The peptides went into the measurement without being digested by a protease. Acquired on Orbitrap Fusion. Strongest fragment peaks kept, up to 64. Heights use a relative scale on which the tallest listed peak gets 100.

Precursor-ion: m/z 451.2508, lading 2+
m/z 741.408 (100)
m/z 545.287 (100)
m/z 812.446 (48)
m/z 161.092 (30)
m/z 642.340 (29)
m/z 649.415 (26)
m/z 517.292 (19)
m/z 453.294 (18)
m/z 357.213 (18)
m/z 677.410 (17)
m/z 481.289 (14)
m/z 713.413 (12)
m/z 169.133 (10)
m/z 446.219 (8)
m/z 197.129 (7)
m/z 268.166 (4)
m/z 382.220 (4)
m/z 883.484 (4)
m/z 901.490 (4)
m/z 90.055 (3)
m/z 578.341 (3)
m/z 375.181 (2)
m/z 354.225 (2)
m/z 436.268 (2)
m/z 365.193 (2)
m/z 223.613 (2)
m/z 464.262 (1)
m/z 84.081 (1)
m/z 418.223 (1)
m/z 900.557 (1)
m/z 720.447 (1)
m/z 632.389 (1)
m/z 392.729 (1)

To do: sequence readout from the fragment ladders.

A precursor at m/z 451.2508 with charge 2+ means a neutral mass of 900.487 Da.

Reading the y ions from the C-terminus, with water plus a proton (19.018) as the start:
y1 90.055: +71.037 = A
y2 161.092: +71.037 = A
y4 357.213: +196.121 = perhaps P + V (order unknown)
From the last y ion to the whole peptide (MH+): 544.28 = a gap (residues unknown)

Take a proton (1.007) as the start and read the b series from the N-terminus:
b 375.181: +374.174 = a gap (residues unknown)
b 446.219: +71.038 = A
b 545.287: +99.068 = V
b 642.340: +97.053 = P
b 741.408: +99.068 = V
b 812.446: +71.038 = A
Whole peptide (MH+, less water) minus the last b ion: 71.04 = A

Partial sequence: <374.174>AVPVAA.

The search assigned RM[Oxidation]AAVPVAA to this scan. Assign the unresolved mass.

RM[Oxidation]A accounts for the 374.174 gap (calc. 374.174).
Total: 900.485 Da calculated, 900.487 Da from the precursor.

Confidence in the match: secure, 99%
Labelled peaks: 741.408 b7 | 545.287 b5 | 812.446 b8 | 161.092 y2 | 642.340 b6 | 517.292 a5 | 357.213 y4 | 677.410 b7-CH4SO | 481.289 b5-CH4SO | 713.413 a7 | 169.133 VP-CO internal | 446.219 b4 | 197.129 VP internal | 268.166 AVP internal | 382.220 b4-CH4SO | 901.490 p | 90.055 y1 | 578.341 b6-CH4SO | 375.181 b3 | 223.613 b4^2 | 418.223 a4